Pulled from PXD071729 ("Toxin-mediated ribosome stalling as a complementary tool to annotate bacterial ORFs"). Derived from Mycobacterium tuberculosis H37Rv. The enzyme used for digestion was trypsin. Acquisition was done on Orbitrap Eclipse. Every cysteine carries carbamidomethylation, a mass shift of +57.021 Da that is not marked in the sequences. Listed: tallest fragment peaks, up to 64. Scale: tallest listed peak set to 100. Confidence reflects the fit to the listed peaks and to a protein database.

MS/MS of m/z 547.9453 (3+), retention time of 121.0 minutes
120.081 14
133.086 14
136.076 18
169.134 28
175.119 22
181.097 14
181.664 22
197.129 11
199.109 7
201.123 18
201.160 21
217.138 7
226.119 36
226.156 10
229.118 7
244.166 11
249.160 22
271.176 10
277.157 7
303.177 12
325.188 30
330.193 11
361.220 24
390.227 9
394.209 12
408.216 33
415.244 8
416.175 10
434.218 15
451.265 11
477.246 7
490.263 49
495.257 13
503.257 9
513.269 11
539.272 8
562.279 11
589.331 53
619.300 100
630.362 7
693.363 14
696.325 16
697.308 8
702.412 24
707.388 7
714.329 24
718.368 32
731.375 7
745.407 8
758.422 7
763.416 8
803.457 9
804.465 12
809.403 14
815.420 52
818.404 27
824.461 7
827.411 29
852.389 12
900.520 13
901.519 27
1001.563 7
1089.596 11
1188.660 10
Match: GPGQM(ox)LGGLPVGQMGAR, very strong, 99%
Molecular formula: C68H116N22O21S2
Mass error: +0.8 ppm
Intensity explained: 37%
Bond coverage: 8 of 16
Precursor neutral mass: 1640.814 Da
Residues the ladder does not order: G1-G8, G15-A16
Peak labels: [(619.300, "y6"), (815.420, "y8"), (408.216, "y8²⁺"), (718.368, "y7"), (325.188, "int(GGLP)"), (827.411, "b9"), (714.329, "b8"), (175.119, "y1"), (696.325, "b8-H2O"), (434.218, "y4"), (809.403, "b9-H2O"), (303.177, "y3"), (513.269, "y11-NH3²⁺"), (562.279, "y5"), (763.416, "b9-CH4SO"), (697.308, "b8-NH3")]